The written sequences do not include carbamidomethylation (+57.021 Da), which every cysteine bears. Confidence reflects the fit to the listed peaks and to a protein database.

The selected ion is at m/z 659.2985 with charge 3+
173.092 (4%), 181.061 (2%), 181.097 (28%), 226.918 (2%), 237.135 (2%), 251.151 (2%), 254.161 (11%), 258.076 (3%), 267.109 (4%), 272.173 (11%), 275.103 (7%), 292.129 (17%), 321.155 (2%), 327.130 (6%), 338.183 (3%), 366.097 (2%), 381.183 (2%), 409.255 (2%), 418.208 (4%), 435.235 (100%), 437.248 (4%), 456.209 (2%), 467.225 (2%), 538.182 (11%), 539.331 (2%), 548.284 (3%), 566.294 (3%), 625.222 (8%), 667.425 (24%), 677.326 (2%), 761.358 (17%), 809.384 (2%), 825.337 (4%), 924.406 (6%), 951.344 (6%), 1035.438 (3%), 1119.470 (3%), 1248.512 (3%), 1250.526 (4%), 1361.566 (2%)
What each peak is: internal IH at 251.151, internal PR at 254.161, internal HE at 267.109, b2-NH3 at 275.103, b2 at 292.129, y2-NH3 at 321.155, internal DPN at 327.130, y2 at 338.183, y6²⁺ at 381.183, y3-NH3 at 418.208, y3 at 435.235, internal VSIH at 437.248, internal SIHE at 467.225, y6 at 761.358, y9 at 1119.470, y10 at 1248.512
Sequence: YQVSIHENEDPNDPRY
Posterior probability: 0.90
Elemental formula: C85H122N24O31 | Backbone bonds with an ion: 6 of 15 | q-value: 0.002 | Order not fixed by the main ion series: Y1-Q2, V3-H6, N8-D10, P11-D13, R15-Y16

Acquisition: The sample analysed here came from Doryteuthis pealeii. The protease used was trypsin. Instrument used: Orbitrap Exploris 480. Fragmentation used: HCD.